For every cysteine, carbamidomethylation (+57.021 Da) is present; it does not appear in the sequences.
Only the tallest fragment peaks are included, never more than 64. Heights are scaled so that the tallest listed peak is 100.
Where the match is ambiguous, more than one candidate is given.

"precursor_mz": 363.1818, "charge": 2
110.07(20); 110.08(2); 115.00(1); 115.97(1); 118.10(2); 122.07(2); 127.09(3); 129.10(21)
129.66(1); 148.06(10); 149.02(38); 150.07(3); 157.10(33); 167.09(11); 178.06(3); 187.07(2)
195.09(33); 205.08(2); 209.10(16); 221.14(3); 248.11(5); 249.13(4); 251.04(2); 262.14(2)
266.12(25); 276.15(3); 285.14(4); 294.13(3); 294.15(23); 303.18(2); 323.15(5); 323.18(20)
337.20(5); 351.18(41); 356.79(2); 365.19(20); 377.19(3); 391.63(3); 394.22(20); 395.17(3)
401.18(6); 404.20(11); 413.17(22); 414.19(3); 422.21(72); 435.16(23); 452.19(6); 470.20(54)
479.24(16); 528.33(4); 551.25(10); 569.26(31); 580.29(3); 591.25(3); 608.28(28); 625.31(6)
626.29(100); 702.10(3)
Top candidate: VGVGHAGE
Est. probability: 0.99
Modified residues: none | Formula: C30H48N10O11 | Calculated monoisotopic mass: 724.3504 Da | Error: -1.9 ppm | Explained intensity: 65% | Bonds covered: 6 of 7 | Protein match: DNA-3-methyladenine glycosylase (MPG, P29372) | Residues: 262-269 | Organism: Homo sapiens | Measured neutral mass: 724.349 Da | Order not shown by the fragments: H5-A6
Peak annotations: 148.06: y1 | 205.08: y2 | 413.17: y4 | 470.20: y5 | 569.26: y6 | 285.14: y6++ | 626.29: y7 | 157.10: b2 | 187.07: y2-H2O | 395.17: y4-H2O | 452.19: y5-H2O | 551.25: y6-H2O | 608.28: y7-H2O | 129.10: a2 | 167.09: int(GH-CO) | 195.09: int(GH) | 209.10: int(HA) | 266.12: int(GHA) | 294.15: int(VGH) | 323.15: int(GHAG) | 351.18: int(GVGH) | 365.19: int(VGHA) | 110.07: immonium H

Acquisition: Taxonomy: Homo sapiens. Ion dissociation was performed by HCD.